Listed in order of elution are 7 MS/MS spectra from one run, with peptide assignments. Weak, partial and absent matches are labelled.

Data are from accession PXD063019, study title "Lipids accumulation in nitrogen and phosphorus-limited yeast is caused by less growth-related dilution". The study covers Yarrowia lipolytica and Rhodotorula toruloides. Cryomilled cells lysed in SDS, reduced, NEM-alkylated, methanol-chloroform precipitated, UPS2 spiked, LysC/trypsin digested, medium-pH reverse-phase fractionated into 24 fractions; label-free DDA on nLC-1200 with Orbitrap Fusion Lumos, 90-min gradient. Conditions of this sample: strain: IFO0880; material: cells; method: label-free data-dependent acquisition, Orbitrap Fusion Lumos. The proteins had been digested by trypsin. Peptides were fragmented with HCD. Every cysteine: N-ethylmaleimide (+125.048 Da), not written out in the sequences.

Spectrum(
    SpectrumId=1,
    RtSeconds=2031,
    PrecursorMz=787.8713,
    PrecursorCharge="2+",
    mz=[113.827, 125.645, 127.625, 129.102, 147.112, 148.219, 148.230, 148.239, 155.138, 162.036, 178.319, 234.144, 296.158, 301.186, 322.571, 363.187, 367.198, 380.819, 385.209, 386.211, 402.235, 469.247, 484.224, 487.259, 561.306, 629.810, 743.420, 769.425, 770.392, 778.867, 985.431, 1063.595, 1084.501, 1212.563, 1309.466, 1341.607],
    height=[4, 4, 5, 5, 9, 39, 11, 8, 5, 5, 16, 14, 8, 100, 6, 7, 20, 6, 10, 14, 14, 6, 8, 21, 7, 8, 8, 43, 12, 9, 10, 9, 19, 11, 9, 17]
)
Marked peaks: [(129.102, "y(1)-H2O"), (147.112, "y(1)"), (234.144, "y(2)"), (363.187, "y(3)"), (778.867, "precursor-H2O²⁺"), (985.431, "b(8)"), (1084.501, "b(9)"), (1212.563, "b(10)"), (1341.607, "b(11)")]
Assignment: RWQAACSGVQESK
Match confidence: strong, 90%
Elemental formula: C66H103N21O22S
Measured neutral mass: 1573.728 Da

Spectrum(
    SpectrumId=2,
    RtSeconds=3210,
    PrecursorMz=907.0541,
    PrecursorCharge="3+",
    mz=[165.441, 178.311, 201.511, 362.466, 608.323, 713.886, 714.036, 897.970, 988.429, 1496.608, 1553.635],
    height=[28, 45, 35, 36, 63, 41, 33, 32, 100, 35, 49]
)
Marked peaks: [(988.429, "y(10)"), (1496.608, "y(16)"), (1553.635, "y(17)")]
Assignment: QHDDSWQAVVGSGGSGYGGMNANGPDR
Match confidence: weak, 60%
Measured neutral mass: 2718.140 Da

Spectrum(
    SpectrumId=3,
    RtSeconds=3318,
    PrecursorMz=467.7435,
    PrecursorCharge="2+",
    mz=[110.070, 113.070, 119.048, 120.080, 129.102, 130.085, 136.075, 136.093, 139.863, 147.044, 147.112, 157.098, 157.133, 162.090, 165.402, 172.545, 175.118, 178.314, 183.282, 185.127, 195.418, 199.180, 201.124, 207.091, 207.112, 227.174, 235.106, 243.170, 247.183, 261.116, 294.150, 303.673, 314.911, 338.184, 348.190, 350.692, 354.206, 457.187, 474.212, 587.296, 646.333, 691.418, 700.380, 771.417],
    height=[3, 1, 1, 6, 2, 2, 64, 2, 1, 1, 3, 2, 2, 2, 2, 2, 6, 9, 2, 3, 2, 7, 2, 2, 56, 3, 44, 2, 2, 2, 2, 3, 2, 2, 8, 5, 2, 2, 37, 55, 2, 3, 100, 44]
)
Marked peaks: [(136.075, "immonium Y"), (157.133, "internal AL-CO"), (175.118, "y(1)"), (185.127, "internal AL"), (199.180, "internal LI-CO"), (207.112, "a(2)"), (227.174, "internal LI"), (235.106, "b(2)"), (294.150, "y(4)²⁺"), (348.190, "b(3)"), (350.692, "y(5)²⁺"), (457.187, "y(3)-NH3"), (474.212, "y(3)"), (587.296, "y(4)"), (700.380, "y(5)"), (771.417, "y(6)")]
Assignment: YALICAR
Match confidence: strong, 85%
Elemental formula: C42H67N11O11S
Measured neutral mass: 933.472 Da

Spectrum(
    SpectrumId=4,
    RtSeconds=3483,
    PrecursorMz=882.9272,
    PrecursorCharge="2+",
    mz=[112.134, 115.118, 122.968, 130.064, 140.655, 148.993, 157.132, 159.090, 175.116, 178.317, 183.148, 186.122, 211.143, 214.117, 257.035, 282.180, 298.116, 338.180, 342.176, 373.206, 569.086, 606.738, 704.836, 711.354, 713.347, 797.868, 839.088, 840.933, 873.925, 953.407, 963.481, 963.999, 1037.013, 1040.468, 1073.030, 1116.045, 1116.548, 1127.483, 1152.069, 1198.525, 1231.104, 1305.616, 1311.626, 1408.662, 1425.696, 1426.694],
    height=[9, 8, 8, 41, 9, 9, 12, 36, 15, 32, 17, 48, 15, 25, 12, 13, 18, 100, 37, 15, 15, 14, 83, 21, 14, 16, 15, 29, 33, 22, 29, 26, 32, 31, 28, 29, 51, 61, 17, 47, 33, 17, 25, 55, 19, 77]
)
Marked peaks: [(159.090, "immonium W"), (175.116, "y(1)"), (282.180, "internal PLA"), (704.836, "y(14)²⁺"), (797.868, "y(15)²⁺"), (873.925, "precursor-H2O²⁺"), (1040.468, "y(10)"), (1127.483, "y(11)"), (1198.525, "y(12)"), (1311.626, "y(13)"), (1408.662, "y(14)")]
Assignment: LGWPLASSSSNSNTSTR
Match confidence: strong, 90%
Elemental formula: C73H117N23O28
Measured neutral mass: 1763.840 Da

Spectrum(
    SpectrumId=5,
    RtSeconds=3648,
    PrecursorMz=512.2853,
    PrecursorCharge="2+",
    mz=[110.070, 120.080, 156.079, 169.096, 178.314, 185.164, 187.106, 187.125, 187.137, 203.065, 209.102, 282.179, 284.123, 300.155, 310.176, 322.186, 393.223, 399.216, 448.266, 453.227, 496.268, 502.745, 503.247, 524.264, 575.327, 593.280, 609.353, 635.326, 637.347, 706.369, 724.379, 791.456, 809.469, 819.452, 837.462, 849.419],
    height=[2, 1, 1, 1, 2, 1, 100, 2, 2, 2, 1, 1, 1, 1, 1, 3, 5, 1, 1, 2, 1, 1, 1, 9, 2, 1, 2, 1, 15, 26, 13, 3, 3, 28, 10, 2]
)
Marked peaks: no assignments
Assignment: unknown
Measured neutral mass: 1022.556 Da

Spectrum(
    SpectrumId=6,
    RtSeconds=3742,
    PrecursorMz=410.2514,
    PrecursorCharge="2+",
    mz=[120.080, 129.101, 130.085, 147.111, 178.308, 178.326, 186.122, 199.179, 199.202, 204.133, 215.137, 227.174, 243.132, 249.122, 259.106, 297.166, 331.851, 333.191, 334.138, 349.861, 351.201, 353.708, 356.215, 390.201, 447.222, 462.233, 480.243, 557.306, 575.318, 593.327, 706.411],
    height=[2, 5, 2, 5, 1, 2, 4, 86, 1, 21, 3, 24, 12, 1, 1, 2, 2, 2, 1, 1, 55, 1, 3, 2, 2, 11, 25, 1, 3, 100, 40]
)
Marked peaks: [(120.080, "immonium F"), (129.101, "y(1)-H2O"), (130.085, "y(1)-NH3"), (147.111, "y(1)"), (186.122, "y(2)-H2O"), (199.179, "a(2)"), (204.133, "y(2)"), (215.137, "internal IE-CO"), (227.174, "b(2)"), (243.132, "internal IE"), (297.166, "y(5)²⁺"), (333.191, "y(3)-H2O"), (334.138, "internal EFG"), (351.201, "y(3)"), (353.708, "y(6)²⁺"), (356.215, "internal LIE"), (390.201, "internal IEF"), (447.222, "internal IEFG"), (462.233, "y(4)-H2O"), (480.243, "y(4)"), (575.318, "y(5)-H2O"), (593.327, "y(5)"), (706.411, "y(6)")]
Assignment: LLIEFGK
Match confidence: very strong, 98%
Elemental formula: C40H66N8O10
Measured neutral mass: 818.488 Da

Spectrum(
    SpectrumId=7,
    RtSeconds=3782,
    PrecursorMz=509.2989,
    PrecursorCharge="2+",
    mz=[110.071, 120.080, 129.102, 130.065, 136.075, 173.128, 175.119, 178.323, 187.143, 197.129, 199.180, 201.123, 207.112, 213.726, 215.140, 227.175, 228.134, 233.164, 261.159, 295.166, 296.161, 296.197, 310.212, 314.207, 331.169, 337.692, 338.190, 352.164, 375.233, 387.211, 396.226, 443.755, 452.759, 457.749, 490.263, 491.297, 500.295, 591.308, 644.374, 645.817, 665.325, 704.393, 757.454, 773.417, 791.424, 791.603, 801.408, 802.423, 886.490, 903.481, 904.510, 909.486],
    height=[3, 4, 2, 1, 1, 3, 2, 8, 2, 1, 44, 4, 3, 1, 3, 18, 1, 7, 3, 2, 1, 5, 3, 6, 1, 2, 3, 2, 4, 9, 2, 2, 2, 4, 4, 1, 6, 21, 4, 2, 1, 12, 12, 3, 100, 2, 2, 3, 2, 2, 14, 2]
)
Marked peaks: [(173.128, "internal LS-CO"), (175.119, "y(1)"), (187.143, "internal LT-CO"), (197.129, "internal LT-H2O"), (199.180, "a(2)"), (201.123, "internal LS"), (215.140, "internal LT"), (227.175, "b(2)"), (296.161, "y(5)²⁺"), (296.197, "b(3)-H2O"), (314.207, "b(3)"), (375.233, "y(3)"), (387.211, "y(7)-H2O²⁺"), (443.755, "y(8)-H2O²⁺"), (452.759, "y(8)²⁺"), (490.263, "y(4)"), (500.295, "precursor-H2O²⁺"), (591.308, "y(5)"), (704.393, "y(6)"), (773.417, "y(7)-H2O"), (791.424, "y(7)"), (904.510, "y(8)")]
Assignment: LLSLTDSLR
Match confidence: very strong, 98%
Elemental formula: C44H80N12O15
Measured neutral mass: 1016.583 Da